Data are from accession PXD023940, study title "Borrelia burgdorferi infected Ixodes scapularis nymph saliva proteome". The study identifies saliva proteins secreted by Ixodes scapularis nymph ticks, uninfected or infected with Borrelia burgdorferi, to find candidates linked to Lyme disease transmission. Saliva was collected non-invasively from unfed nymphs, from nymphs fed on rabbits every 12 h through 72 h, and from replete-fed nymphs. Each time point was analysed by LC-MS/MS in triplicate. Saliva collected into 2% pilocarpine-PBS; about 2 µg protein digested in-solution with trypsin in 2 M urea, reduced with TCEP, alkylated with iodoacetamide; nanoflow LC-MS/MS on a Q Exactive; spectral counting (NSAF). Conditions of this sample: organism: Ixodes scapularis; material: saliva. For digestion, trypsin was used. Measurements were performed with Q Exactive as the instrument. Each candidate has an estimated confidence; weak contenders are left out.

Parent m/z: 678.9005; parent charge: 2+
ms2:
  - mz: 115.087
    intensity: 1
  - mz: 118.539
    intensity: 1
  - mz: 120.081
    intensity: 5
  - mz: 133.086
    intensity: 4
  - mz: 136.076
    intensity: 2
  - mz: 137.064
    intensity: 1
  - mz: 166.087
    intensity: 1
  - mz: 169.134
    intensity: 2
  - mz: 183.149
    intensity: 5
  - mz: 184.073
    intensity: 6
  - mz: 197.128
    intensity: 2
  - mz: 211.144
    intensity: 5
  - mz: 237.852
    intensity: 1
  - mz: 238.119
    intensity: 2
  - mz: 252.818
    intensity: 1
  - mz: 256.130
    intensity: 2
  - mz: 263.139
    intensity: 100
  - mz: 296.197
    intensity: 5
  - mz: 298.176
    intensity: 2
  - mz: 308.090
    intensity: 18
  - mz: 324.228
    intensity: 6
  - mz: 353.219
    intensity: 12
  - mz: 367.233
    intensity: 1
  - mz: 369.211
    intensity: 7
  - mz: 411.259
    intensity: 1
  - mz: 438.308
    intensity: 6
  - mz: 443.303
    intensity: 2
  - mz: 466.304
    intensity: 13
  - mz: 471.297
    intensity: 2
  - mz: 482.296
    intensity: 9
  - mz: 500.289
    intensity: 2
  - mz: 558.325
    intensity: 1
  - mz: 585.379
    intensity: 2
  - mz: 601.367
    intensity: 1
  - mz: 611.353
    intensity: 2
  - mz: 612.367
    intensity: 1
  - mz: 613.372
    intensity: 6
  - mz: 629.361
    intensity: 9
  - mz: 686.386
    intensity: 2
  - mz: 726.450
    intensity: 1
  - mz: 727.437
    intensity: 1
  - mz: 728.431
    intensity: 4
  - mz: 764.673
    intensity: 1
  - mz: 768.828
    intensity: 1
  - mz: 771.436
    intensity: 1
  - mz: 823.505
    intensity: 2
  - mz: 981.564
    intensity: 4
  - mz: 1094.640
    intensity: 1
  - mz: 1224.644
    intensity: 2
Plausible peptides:
  ASPLLFPVVGIPF (0.99)
Modified residues: none
Molecular formula: C69H105N13O15
Precursor mass error: +0.8 ppm
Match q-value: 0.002
Measured neutral mass: 1355.786 Da
Peptide ends: one end was not made by the enzyme
Residues whose order the peaks leave open: A1-P3, P7-G10
Annotated peaks:
- F immonium, 120.081
- y(1), 166.087
- PV-28 internal, 169.134
- PL-28 internal, 183.149
- PV internal, 197.128
- PL internal, 211.144
- b(3)-18, 238.119
- b(3), 256.130
- y(2), 263.139
- PVV internal, 296.197
- SPL internal, 298.176
- PLL internal, 324.228
- PVVG internal, 353.219
- VGIP internal, 367.233
- b(4), 369.211
- SPLL internal, 411.259
- PVVGI internal, 466.304
- PLLF internal, 471.297
- b(5), 482.296
- a(6), 601.367
- b(6)-18, 611.353
- b(6), 629.361
- y(7), 728.431
- b(10), 981.564
- b(11), 1094.640